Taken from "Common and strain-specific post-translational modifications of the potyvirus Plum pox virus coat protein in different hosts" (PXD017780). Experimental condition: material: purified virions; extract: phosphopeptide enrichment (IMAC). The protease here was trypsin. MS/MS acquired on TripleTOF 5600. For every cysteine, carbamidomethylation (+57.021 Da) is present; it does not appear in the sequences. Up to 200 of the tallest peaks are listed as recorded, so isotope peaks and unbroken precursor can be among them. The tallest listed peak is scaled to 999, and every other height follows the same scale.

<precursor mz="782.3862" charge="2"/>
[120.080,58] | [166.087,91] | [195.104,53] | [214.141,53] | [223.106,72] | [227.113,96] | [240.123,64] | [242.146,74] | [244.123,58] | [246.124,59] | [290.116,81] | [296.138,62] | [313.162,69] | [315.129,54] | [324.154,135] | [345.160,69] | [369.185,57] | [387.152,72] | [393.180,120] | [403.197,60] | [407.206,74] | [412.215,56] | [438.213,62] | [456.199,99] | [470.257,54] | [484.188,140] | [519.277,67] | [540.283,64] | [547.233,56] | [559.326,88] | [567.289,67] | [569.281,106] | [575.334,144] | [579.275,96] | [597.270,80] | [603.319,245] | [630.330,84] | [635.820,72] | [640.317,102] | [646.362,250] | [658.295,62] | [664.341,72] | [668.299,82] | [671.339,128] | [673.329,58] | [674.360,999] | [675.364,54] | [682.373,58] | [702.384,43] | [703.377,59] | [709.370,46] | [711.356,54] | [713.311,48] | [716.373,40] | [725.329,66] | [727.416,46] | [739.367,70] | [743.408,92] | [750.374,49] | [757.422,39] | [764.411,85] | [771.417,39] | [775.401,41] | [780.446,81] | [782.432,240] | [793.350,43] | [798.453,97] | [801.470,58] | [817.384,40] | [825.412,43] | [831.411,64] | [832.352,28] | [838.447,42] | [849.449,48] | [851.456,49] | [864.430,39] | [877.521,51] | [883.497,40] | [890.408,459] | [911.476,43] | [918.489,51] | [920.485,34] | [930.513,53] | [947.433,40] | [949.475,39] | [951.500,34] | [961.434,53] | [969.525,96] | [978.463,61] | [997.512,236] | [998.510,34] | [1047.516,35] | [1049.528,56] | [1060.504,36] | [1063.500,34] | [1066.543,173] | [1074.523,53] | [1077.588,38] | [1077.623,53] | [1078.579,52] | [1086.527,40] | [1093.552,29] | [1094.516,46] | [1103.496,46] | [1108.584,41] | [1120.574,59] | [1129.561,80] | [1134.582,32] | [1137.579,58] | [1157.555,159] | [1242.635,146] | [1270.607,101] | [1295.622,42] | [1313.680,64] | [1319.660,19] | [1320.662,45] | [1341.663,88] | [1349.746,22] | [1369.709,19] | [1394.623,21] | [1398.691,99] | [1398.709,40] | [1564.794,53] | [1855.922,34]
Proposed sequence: SRYPVAPPECLAGF
Confidence: confident, 99%
Molecular formula: C71H106N18O20S; Theoretical neutral mass: 1562.7551 Da; Share of listed intensity explained: 41%
What each peak is:
b6	674.360
y8	890.408
b5	603.319
b9	997.512
b10	1157.555
a11	1242.635
a5	575.334
int PPEC	484.188
int PPE	324.154
b12^2	671.339
b11	1270.607
b13	1398.691
b2-17	227.113
b10^2	579.275
y1	166.087
b12	1341.663
int PPECL	597.270
b3	407.206
y2	223.106
b11^2	635.820
int CLA	345.160
Imm-F	120.080
b6 isotope	675.364
y9	961.434
b8-17	851.456
y7	793.350
b7	771.417
y10	1060.504
b9 isotope	998.510